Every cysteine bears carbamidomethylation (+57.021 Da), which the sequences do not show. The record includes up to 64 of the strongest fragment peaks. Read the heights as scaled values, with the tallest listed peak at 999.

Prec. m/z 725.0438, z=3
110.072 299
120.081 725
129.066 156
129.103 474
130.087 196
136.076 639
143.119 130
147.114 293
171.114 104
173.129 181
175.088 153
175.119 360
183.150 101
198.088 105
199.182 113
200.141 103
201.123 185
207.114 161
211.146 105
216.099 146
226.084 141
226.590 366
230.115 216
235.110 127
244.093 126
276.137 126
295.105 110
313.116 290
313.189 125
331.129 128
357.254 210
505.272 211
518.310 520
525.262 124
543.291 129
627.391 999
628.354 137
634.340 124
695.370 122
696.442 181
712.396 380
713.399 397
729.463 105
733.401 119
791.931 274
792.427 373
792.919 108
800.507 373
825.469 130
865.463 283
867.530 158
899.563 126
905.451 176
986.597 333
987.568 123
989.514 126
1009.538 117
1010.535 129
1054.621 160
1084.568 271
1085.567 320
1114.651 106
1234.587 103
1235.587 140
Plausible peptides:
- ENSLFGGDADITEKPIEPIK [strong]
Chemical formula: C96H153N23O34
Calculated mass: 2172.0950 Da
Mass error: +6.7 ppm
Matched intensity: 28%
Backbone bonds with an ion: 8 of 19
Interpreted peaks:
mz,ion
120.081,F immonium
129.103,y1-18
792.427,y15(2+) iso1
147.114,y1
313.116,b3-18
865.463,y16(2+)
791.931,y15(2+)
357.254,y3
130.087,y1-17
696.442,y6
1054.621,y9
216.099,a2
226.084,b2-18
331.129,b3
244.093,b2

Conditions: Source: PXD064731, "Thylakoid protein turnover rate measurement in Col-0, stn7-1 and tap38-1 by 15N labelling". The sample under study is from Arabidopsis thaliana. Experimental condition: strain: Col-0; genotype: wild type; treatment: 15N metabolic labelling. Protein digestion was performed with trypsin. Acquired on Orbitrap Exploris 240 with HCD.